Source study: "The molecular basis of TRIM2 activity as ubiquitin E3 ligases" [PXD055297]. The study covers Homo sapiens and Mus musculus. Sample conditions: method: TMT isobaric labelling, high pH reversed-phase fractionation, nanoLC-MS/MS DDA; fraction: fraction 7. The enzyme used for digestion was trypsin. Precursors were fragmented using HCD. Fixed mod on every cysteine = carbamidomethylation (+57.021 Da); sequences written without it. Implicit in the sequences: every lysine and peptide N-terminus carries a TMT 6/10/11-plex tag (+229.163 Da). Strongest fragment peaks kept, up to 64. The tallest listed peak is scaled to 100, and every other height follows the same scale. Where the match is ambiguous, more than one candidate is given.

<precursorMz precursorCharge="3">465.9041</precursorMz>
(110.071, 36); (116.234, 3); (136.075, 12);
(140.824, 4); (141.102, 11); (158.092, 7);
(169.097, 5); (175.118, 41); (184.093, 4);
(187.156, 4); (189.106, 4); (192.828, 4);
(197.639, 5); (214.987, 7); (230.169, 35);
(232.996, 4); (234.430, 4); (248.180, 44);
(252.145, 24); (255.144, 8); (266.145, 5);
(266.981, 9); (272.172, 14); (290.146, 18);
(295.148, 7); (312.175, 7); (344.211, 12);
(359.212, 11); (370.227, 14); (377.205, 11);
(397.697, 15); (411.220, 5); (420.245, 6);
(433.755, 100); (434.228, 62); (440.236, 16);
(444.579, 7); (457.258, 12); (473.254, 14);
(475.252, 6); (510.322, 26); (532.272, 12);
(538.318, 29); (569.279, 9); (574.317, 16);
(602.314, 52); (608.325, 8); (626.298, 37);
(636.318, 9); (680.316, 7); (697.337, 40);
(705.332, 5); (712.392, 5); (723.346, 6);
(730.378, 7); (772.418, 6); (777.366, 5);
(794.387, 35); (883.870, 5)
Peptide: M[Oxidation]GPAPAGEQHR - secure
Precursor mass error: -1.6 ppm | Share of listed intensity explained: 53% | Cleavages seen: 9 of 10 | Species: Mus musculus | Measured neutral mass: 1394.690 Da | Order not shown by the fragments: P3-A4
Marked peaks: 110.071 = imm H, 141.102 = internal PA-CO, 158.092 = y1-NH3+, 169.097 = internal PA, 175.118 = y1+, 230.169 = whole tag, 295.148 = y2-NH3+, 312.175 = y2+, 370.227 = b2-CH4SO+, 377.205 = b1+, 397.697 = y7++, 434.228 = b2+, 440.236 = y3+, 538.318 = b4-CH4SO+, 569.279 = y4+, 574.317 = a4+, 602.314 = b4+, 626.298 = y5+, 680.316 = y6-NH3+, 697.337 = y6+, 777.366 = y7-NH3+, 794.387 = y7+